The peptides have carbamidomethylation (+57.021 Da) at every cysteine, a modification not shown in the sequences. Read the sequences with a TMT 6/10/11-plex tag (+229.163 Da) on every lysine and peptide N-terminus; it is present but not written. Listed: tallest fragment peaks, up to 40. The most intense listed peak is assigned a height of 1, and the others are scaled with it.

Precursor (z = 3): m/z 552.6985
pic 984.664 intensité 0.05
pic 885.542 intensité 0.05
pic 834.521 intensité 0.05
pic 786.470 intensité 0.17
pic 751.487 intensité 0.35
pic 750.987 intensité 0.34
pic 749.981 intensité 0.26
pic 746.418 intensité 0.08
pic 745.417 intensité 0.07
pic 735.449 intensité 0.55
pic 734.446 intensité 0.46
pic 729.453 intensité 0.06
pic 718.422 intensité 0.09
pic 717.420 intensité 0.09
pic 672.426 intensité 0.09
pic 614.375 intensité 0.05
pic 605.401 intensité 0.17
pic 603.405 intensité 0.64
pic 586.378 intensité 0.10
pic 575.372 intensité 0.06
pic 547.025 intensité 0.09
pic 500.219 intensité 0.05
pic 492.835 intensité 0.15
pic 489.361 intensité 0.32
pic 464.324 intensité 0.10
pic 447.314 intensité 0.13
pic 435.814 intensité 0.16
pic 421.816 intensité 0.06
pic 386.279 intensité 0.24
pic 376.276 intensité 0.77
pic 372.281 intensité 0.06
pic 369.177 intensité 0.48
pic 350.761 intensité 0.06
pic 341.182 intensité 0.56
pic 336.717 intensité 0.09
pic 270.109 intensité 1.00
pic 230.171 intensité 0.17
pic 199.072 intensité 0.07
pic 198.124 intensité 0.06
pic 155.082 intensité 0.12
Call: KLAVGGPQAK - 99%
Theoretical neutral mass: 1655.0703 Da; Mass error: +2.1 ppm; Bond coverage: 8 of 9; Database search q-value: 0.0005; Residues whose order the peaks leave open: K1-L2
Peak assignments: 230.171: cleaved tag | 336.717: y4^2 | 350.761: b2^2 | 376.276: y1 | 386.279: b3^2 | 435.814: b4^2 | 447.314: y2 | 464.324: b5^2 | 492.835: b6^2 | 547.025: p-NH3^3 | 575.372: y3 | 672.426: y4 | 729.453: y5 | 786.470: y6 | 885.542: y7 | 984.664: b6

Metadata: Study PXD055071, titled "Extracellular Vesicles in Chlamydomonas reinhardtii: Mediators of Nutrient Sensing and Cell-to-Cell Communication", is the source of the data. Source species: Chlamydomonas reinhardtii. Conditions of this sample: material: extracellular vesicles from culture medium. The peptides come from proteins digested with trypsin. MS instrument: Orbitrap Fusion | fragmentation: HCD.